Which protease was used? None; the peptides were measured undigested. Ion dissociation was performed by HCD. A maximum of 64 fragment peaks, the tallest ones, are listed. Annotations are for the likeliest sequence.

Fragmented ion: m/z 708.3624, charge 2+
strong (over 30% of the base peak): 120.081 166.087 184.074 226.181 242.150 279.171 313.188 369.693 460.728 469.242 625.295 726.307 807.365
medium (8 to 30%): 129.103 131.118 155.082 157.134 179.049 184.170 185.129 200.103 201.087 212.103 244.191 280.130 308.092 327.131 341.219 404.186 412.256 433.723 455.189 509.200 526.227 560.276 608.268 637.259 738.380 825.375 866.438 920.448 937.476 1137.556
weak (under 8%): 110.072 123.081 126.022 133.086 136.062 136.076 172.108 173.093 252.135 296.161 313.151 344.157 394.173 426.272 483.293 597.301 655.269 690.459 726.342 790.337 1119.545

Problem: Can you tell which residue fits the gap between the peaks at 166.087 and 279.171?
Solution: Taking the difference yields 113.084, in agreement with leucine or isoleucine (L/I), residue mass 113.084.

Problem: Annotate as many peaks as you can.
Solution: 166.087 (y1 +F), 279.171 (y2 +I), 201.087 (b2 +(ac)-GT), 655.269 (b6), 726.307 (b7 +A), 825.375 (b8 +V), 1137.556 (b11 +LQA), 280.130 (b3-H2O), 394.173 (b4-H2O), 509.200 (b5-H2O), 637.259 (b6-H2O), 807.365 (b8-H2O), 920.448 (b9-H2O), 1119.545 (b11-H2O), 173.093 (a2), 313.151 (internal TPN), 313.188 (internal LQA), 327.131 (internal PND), 341.219 (internal VLQ), 412.256 (internal QAVL), 426.272 (internal LQAI), 455.189 (internal PNDQ), 526.227 (internal PNDQA), 625.295 (internal PNDQAV), 120.081 (immonium F)

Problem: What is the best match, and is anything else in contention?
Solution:
- (ac)-GTPNDQAVLQAIF (very high)